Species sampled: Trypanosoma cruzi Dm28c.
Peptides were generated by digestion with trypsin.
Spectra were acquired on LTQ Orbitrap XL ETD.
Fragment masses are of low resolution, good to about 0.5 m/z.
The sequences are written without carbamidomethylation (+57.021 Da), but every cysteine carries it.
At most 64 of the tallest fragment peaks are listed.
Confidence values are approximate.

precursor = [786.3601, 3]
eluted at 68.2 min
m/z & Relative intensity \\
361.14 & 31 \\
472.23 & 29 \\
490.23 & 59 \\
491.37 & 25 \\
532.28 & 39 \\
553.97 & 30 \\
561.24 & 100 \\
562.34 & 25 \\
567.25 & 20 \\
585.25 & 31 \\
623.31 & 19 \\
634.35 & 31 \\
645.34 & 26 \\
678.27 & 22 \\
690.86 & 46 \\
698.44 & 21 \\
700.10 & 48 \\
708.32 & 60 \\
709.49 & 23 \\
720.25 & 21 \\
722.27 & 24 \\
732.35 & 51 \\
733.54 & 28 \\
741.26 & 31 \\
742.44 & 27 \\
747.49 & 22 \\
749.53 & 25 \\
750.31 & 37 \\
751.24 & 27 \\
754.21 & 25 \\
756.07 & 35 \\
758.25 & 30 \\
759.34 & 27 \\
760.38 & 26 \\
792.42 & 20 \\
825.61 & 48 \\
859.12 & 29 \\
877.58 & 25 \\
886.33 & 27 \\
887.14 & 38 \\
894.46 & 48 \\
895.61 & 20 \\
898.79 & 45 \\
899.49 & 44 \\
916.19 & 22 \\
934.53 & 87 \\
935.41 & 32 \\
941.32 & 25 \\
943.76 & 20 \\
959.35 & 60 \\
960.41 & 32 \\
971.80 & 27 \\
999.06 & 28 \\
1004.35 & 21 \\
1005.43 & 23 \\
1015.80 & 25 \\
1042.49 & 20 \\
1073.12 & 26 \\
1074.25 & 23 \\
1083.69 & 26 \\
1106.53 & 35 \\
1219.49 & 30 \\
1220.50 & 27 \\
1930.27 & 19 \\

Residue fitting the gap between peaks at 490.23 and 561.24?
The match is alanine (A): gap 71.01, residue mass 71.04.

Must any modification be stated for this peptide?
Yes, the following: oxidation on M7 and oxidation on M10.

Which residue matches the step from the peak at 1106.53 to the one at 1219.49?
Spacing 112.96 -> leucine or isoleucine (L/I), residue mass 113.08.

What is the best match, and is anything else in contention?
{"EGADVLM[Oxidation]QVM[Oxidation]LDEEGFAESVR": "confident, 99%"}

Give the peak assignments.
y3 361.14
b5 or y4-H2O 472.23
y4 490.23
y4 isotope 491.37
b10^2 553.97
y5 561.24
y5 isotope 562.34
b6-H2O 567.25
b6 585.25
y12^2 700.10
y6 708.32
y6 isotope 709.49
b13^2 or b7 732.35
y13^2 749.53
b15^2 825.61
y15^2 887.14
y8 894.46
y8 isotope 895.61
b16^2 898.79
b17^2 934.53
b9-H2O 941.32
y16^2 943.76
b9 959.35
b9 isotope 960.41
b18^2 999.06
y9-H2O 1005.43
b19^2 1042.49
b10 1106.53
b11 1219.49
b11 isotope 1220.50

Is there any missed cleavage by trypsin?
No, none.